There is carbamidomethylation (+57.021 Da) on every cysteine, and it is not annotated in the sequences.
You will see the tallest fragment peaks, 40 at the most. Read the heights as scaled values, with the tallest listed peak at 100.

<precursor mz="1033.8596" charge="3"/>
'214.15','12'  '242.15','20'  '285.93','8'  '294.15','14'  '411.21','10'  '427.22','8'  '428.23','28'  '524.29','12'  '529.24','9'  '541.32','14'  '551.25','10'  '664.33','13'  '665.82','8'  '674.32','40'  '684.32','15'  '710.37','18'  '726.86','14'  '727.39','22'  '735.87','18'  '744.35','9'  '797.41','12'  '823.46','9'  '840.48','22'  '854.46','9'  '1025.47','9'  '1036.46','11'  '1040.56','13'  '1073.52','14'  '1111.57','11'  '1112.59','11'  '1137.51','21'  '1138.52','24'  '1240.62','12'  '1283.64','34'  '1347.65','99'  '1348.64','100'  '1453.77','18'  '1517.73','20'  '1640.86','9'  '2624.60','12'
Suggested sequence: QLWLWLAEAEQTLGLPITDEQIQEM(ox)K [near certain, 99%]
Molecular formula: C140H219N33O44S
Precursor mass error: -2.1 ppm
Residues the ladder does not order: Q1-L2, A7-E8, Q11-L13, G14-L15, P16-I17, D19-Q21, Q23-E24, M25-K26
Marked peaks: 294.15 y2, 551.25 y4, 664.33 y5, 1036.46 y8, 1137.51 y9, 1347.65 y11, 674.32 y11^2, 1517.73 y13, 242.15 b2, 428.23 b3, 541.32 b4, 727.39 b5, 840.48 b6, 1040.56 b8, 1111.57 b9, 1240.62 b10, 1283.64 y11-CH4SO, 665.82 y11-NH3^2, 411.21 b3-NH3, 524.29 b4-NH3, 710.37 b5-NH3, 823.46 b6-NH3, 214.15 a2, 427.22 internal PITD, 684.32 internal PITDEQ, 1138.52 y9+i, 1348.64 y11+i

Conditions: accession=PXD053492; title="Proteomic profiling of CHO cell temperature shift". The sample originates from Cricetulus griseus. Recorded for this sample: strain: CHO-K1 (monoclonal antibody producing); material: cells; medium: SFM-II; treatment: 37 °C (no shift). Protease: trypsin. For these measurements the instrument was Orbitrap Eclipse and fragmentation was done by HCD.